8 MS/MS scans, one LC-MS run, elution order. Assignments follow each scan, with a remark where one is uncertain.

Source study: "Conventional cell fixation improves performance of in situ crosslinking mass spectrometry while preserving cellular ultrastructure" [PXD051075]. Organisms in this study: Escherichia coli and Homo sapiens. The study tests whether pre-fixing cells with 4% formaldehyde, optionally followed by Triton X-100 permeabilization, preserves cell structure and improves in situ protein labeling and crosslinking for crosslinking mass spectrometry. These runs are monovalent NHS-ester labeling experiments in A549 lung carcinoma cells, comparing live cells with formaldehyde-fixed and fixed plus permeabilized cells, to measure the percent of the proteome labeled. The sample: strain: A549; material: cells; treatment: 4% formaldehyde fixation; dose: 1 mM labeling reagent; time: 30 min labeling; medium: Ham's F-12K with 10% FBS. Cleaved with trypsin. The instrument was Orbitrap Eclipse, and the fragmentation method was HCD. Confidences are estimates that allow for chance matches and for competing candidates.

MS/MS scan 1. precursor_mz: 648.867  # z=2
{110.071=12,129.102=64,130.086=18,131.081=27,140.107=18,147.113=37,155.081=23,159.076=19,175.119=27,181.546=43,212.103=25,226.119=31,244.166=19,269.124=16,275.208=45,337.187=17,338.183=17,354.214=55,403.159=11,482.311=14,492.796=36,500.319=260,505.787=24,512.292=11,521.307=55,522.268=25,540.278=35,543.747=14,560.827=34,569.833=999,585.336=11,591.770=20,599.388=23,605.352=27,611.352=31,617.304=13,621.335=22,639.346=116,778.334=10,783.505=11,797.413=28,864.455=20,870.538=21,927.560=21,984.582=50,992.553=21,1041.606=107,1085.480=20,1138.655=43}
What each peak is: [(569.833, "y11^2"), (500.319, "y4"), (1041.606, "y10"), (129.102, "y1-H2O"), (521.307, "y10^2"), (354.214, "int PQK"), (984.582, "y9"), (275.208, "y2"), (1138.655, "y11"), (147.113, "y1"), (492.796, "y9^2"), (540.278, "int PGGGSK[Propionyl]"), (560.827, "y11-H2O^2"), (226.119, "int PQ"), (797.413, "b9"), (131.081, "a2"), (605.352, "y12^2"), (212.103, "int PGG"), (155.081, "int PG"), (599.388, "y5"), (927.560, "y8"), (870.538, "y7"), (159.076, "b2"), (130.086, "y1-NH3"), (269.124, "int PGGG"), (482.311, "y4-H2O"), (783.505, "y6")]
Peptide: SAPGGGSK[Propionyl]VPQKK
Assignment confidence: strong, 90%
Other possibilities: none
Species: Homo sapiens | Order taken from the database: P10-Q11

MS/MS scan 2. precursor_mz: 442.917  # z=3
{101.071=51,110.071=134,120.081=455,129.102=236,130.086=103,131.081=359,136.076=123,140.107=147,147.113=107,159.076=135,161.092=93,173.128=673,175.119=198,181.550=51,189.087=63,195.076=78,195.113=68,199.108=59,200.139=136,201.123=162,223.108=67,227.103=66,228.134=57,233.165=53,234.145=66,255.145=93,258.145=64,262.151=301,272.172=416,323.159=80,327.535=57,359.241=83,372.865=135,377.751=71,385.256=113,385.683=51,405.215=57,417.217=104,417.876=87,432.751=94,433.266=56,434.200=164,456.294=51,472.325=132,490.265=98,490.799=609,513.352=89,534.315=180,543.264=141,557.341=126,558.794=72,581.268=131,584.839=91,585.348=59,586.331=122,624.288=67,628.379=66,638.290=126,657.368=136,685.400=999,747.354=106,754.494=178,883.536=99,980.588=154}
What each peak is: [(490.799, "y8^2"), (272.172, "y2"), (131.081, "a2"), (175.119, "y1"), (534.315, "y9^2"), (754.494, "y6"), (980.588, "y8"), (159.076, "b2"), (385.256, "y3"), (883.536, "y7"), (255.145, "y2-NH3"), (584.839, "y10^2"), (513.352, "y4"), (377.751, "y6^2"), (433.266, "y7-H2O^2")]
Peptide: SATSPEGK[Propionyl]KLPR
Assignment confidence: strong, 85%
Other possibilities: none
Species: Homo sapiens | Order taken from the database: S1-A2, G7-K8

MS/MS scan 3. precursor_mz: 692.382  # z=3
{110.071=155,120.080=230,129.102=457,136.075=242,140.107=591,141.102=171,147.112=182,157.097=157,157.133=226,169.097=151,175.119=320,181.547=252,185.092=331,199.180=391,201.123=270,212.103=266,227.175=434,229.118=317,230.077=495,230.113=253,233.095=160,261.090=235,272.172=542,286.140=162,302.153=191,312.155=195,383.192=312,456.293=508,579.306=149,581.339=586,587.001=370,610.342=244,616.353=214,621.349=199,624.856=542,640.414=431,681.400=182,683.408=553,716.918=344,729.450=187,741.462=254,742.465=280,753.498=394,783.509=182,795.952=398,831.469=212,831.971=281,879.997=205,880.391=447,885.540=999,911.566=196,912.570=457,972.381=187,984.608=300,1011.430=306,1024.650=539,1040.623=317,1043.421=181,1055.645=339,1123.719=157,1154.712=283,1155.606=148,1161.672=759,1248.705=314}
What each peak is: [(1161.672, "y10"), (581.339, "y10^2"), (624.856, "y11^2"), (272.172, "y2"), (795.952, "y15^2"), (587.001, "y17^3"), (716.918, "y13^2"), (175.119, "y1"), (229.118, "b2"), (1248.705, "y11"), (831.971, "y16^2 iso1"), (201.123, "a2"), (212.103, "int AGT-H2O"), (230.113, "int AGT"), (831.469, "y16^2"), (879.997, "y17^2"), (681.400, "y12^2"), (783.509, "y6"), (110.071, "imm H")]
Peptide: LDSPAGTALSPSGHTK[Propionyl]LLPR selected as M+1
Assignment confidence: strong, 90%
Other possibilities: none
Species: Homo sapiens | Order taken from the database: L1-D2, G6-T7, P11-H14, T15-L18

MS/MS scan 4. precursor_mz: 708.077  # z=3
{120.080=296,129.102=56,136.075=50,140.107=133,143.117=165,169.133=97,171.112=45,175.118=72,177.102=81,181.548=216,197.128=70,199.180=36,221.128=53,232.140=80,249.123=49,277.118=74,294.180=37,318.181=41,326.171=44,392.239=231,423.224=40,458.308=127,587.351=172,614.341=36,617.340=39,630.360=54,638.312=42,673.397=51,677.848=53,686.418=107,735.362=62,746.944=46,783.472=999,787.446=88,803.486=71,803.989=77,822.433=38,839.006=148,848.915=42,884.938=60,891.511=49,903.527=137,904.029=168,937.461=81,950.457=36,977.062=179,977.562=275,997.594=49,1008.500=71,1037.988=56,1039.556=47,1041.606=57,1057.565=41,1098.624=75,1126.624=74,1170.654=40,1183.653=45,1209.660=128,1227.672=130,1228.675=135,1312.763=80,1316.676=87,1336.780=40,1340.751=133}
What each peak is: no ion series assigned
Peptide: not identified

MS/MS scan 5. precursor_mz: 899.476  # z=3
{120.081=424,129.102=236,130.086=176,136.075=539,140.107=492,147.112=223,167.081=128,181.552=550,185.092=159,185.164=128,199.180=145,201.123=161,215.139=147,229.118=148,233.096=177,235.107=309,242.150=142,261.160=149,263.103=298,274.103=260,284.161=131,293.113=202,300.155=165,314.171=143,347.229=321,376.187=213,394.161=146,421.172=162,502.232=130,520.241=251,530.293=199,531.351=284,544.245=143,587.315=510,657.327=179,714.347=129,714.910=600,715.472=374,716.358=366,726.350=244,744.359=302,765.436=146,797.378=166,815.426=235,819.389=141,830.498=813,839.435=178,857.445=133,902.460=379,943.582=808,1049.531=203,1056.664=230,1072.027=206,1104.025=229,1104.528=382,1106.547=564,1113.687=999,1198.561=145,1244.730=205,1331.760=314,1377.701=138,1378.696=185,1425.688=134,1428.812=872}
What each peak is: [(1113.687, "y9"), (1428.812, "y12"), (830.498, "y6"), (943.582, "y7"), (714.910, "y12^2"), (136.075, "imm Y"), (715.472, "y5"), (347.229, "y3"), (1331.760, "y11"), (744.359, "b7-H2O"), (531.351, "y4"), (129.102, "y1-H2O"), (1056.664, "y8"), (147.112, "y1"), (1244.730, "y10"), (293.113, "int YE"), (657.327, "b6-H2O"), (233.096, "b2"), (130.086, "y1-NH3"), (300.155, "int DK[Propionyl]"), (201.123, "int LS"), (185.092, "int PS"), (229.118, "int LD"), (215.139, "int TL"), (394.161, "int YET"), (765.436, "y13^2"), (544.245, "b5-H2O"), (857.445, "b8-H2O"), (167.081, "int PS-H2O")]
Peptide: MTLDTLSIYETPSMGLLDK[Propionyl]K[Propionyl]SLK
Assignment confidence: strong, 90%
Other possibilities: none
Species: Homo sapiens | Order taken from the database: M1-T2, L3-E10, S21-L22

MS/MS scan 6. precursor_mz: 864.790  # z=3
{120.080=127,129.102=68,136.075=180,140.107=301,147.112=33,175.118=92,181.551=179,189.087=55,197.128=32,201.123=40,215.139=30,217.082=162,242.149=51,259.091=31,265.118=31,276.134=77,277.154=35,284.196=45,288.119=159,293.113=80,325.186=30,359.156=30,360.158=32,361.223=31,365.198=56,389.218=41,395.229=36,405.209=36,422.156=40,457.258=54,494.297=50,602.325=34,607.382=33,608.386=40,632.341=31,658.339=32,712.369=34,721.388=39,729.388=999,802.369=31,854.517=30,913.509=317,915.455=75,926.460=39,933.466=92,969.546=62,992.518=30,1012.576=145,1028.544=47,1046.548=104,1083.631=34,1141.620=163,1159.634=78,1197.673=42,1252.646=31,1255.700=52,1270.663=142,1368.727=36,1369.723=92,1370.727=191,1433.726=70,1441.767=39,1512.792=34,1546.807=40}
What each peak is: [(729.388, "y6"), (913.509, "y7"), (136.075, "imm Y"), (1141.620, "y9"), (217.082, "int DT"), (1012.576, "y8"), (1270.663, "y10"), (120.080, "imm F"), (1046.548, "b10"), (933.466, "b9"), (175.118, "y1"), (293.113, "int YE"), (1159.634, "b11"), (276.134, "b3"), (915.455, "b9-H2O"), (1433.726, "y11"), (365.198, "y6^2"), (189.087, "int TS"), (457.258, "y7^2"), (242.149, "int IQ"), (1028.544, "b10-H2O"), (284.196, "int VK[Propionyl]"), (389.218, "b4"), (201.123, "int SL"), (422.156, "int YEE"), (1546.807, "y12"), (405.209, "y3"), (277.154, "int LY"), (712.369, "y6-NH3"), (197.128, "int LT-H2O"), (361.223, "a4"), (632.341, "y5"), (1252.646, "y10-H2O"), (259.091, "int EE"), (802.369, "b8-H2O"), (265.118, "int YE-CO"), (215.139, "int LT"), (325.186, "int PNL")]
Peptide: AGFIQDTSLILYEEVK[Propionyl]PNLTER
Assignment confidence: strong, 90%
Other possibilities: none
Species: Homo sapiens | Order taken from the database: A1-F3, Q5-L9, N18-L19, T20-E21

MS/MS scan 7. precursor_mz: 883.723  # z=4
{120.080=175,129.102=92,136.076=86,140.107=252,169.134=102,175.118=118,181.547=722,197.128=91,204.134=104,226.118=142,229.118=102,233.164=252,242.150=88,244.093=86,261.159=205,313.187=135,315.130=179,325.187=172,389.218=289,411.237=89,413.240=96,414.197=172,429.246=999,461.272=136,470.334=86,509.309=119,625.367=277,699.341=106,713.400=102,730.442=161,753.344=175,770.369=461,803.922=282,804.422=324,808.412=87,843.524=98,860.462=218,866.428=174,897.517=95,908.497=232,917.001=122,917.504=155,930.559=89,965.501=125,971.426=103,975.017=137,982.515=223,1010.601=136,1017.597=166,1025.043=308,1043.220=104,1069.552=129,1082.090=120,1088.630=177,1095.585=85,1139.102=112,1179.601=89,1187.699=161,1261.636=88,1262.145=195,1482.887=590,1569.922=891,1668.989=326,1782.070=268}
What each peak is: [(429.246, "y4"), (804.422, "y14^2 iso1"), (1025.043, "y18^2"), (389.218, "b3"), (803.922, "y14^2"), (625.367, "y6"), (233.164, "a2"), (908.497, "y8"), (860.462, "y15^2"), (261.159, "b2"), (1262.145, "y22^2 iso1"), (120.080, "imm F"), (325.187, "int QPV"), (917.504, "y16^2 iso1"), (1010.601, "b8"), (313.187, "y6^2"), (965.501, "y17-H2O^2"), (917.001, "y16^2"), (509.309, "int PVQK[Propionyl]"), (204.134, "y2"), (713.400, "b6"), (413.240, "int K[Propionyl]ID"), (897.517, "b7"), (129.102, "y1-H2O"), (411.237, "y4-H2O"), (1261.636, "y22^2")]
Peptide: FLQPVQK[Propionyl]IDMNLTDLLGELQRDPWPVPQGK
Assignment confidence: weak, 40%
Other possibilities: none

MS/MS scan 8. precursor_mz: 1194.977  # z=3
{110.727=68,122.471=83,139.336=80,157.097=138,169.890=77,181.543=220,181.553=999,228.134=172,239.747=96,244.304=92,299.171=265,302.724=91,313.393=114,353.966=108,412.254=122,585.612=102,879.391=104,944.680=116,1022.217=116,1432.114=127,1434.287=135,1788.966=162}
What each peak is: [(299.171, "b4"), (228.134, "b3"), (1788.966, "y16"), (157.097, "b2"), (1434.287, "y27^2"), (412.254, "b5")]
Peptide: GVAALTSDPAVQAIVLDTASDVLDKASSLIEEAK[Propionyl]K selected as M+1
Assignment confidence: very weak, 20%
Other possibilities: GVAALTSDPAVQAIVLDTASDVLDK[Propionyl]ASSLIEEAKK selected as M+1 (very weak, 20%)